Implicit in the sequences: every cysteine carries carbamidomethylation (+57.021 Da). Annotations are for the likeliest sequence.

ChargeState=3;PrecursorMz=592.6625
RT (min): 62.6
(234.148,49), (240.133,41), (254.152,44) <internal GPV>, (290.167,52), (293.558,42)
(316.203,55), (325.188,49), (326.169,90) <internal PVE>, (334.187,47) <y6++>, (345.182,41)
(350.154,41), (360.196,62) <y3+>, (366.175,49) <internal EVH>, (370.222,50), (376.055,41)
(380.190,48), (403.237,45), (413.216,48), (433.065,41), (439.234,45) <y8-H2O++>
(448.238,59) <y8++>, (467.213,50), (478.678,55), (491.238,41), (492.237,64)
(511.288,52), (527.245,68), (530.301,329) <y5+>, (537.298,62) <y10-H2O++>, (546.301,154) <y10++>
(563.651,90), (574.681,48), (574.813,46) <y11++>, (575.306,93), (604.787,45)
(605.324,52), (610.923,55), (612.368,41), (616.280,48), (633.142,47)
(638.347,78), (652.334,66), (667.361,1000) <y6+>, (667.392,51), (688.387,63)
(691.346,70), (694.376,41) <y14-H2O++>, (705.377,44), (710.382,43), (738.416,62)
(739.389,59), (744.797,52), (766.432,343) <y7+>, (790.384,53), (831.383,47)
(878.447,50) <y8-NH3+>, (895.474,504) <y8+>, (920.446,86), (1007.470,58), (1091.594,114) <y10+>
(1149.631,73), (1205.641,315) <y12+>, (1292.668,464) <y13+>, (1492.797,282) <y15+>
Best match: GILSLSGGPVEVHGLQGR (50%) or GIISLSGGPVEVHGLQGR (50%)
Mass alone cannot separate the I and L versions.

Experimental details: The digesting enzyme was trypsin. The peptides were measured on timsTOF Pro.